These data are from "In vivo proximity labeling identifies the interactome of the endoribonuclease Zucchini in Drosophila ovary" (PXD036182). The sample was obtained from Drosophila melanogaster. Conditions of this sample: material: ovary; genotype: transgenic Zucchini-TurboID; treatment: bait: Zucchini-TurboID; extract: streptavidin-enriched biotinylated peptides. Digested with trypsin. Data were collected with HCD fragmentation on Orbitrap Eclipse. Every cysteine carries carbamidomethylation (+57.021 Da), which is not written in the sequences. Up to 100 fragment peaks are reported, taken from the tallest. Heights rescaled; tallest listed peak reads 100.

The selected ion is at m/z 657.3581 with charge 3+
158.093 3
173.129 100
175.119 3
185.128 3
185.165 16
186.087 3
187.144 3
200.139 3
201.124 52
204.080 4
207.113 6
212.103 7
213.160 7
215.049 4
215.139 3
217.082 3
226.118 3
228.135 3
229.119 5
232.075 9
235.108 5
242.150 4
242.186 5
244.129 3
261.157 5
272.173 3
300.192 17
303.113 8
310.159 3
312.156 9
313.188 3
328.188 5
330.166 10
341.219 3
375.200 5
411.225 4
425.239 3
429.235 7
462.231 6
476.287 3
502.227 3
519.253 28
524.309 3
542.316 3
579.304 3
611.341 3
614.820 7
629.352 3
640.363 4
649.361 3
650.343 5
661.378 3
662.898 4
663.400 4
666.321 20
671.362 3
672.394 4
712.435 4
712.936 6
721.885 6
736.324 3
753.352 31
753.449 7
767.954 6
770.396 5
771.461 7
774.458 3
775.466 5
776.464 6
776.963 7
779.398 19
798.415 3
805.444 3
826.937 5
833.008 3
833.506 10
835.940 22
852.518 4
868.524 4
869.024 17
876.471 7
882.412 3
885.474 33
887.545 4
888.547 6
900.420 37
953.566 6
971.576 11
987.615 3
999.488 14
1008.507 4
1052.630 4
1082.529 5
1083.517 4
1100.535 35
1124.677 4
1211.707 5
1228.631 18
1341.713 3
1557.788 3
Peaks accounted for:
  173.129 a2
  185.165 internal IV-CO
  187.144 internal TL-CO
  201.124 b2
  207.113 internal FS-CO
  213.160 internal IV
  215.139 internal TL
  217.082 internal DT
  229.119 internal ID
  235.108 internal FS
  242.186 internal LK
  244.129 y2-NH3
  261.157 y2
  300.192 b3
  312.156 internal IDT-H2O
  328.188 internal VID
  330.166 internal IDT
  375.200 y3
  429.235 internal VIDT
  462.231 y4
  476.287 internal KTVF
  502.227 y5-NH3
  519.253 y5
  611.341 b6-H2O
  614.820 y11++
  629.352 b6
  666.321 y6
  671.362 y12++
  721.885 y13++
  736.324 y7-NH3
  753.352 y7
  770.396 y14-H2O++
  779.398 y14++
  826.937 y15-H2O++
  835.940 y15++
  852.518 b8-H2O
  876.471 y16-H2O++
  882.412 y8-H2O
  885.474 y16++
  900.420 y8
  953.566 b9-H2O
  971.576 b9
  999.488 y9
  1052.630 b10-H2O
  1082.529 y10-H2O
  1083.517 y10-NH3
  1100.535 y10
  1228.631 y11
  1341.713 y12
  1557.788 y14
Ranked matches:
#1 SIVIDTLKTVFSFGSNNK, confident
Molecular formula: C89H144N22O28
Theoretical neutral mass: 1969.0520 Da
Precursor mass error: +0.2 ppm
Bonds covered: 15 of 17
Organism: Drosophila melanogaster
Order not shown by the fragments: S1-I2, N17-K18
Likely interfering peptide: ACAIQVLSHVLLNFKPR, 3+, precursor 656.04. Ions: y1 175.119, b2 232.075, y2 272.173, b3 303.113, y5 661.378, y6 774.458, y7 887.545